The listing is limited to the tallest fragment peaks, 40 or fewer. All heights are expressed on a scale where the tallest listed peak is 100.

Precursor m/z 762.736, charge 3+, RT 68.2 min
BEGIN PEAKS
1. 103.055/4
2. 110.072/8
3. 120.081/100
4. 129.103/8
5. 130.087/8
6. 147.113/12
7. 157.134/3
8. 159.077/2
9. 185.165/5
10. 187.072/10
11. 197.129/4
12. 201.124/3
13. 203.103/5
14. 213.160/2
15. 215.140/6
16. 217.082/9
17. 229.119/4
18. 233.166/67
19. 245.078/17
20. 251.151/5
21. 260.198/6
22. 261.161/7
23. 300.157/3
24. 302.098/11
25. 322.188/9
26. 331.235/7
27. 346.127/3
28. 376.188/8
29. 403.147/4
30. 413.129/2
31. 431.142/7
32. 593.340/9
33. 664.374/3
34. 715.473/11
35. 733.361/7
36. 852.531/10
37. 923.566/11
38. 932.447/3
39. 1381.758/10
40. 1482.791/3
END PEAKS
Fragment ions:
y1+ +K	147.113
y2+ +I	260.198
y3+ +A	331.235
y7+	715.473
y8+ +H	852.531
y9+ +A	923.566
y13+	1381.758
b2+ +FI	261.161
b3+ +D	376.188
y1-H2O+	129.103
y1-NH3+	130.087
a2+	233.166
internal EG-CO	159.077
internal EG	187.072
internal LT-H2O	197.129
internal ID-CO	201.124
internal LT	215.140
internal SE	217.082
internal ID	229.119
internal DE	245.078
internal GEL	300.157
internal DEG	302.098
internal IAH	322.188
internal SEE	346.127
internal DEGE	431.142
imm H	110.072
imm F	120.081
Top hit: FIDEGELTSEEIAHGLTLAIK (confidence 99%)
Calculated monoisotopic mass: 2285.1791 Da | From protein: Elongation factor G (fusA, A0A0B7GUM4) | Protein positions: 225-245 | Residues the ladder does not order: F1-I2, E4-T8, S9-I12, G15-L18

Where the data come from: Protein digestion was performed with trypsin. For these measurements the instrument was Q Exactive.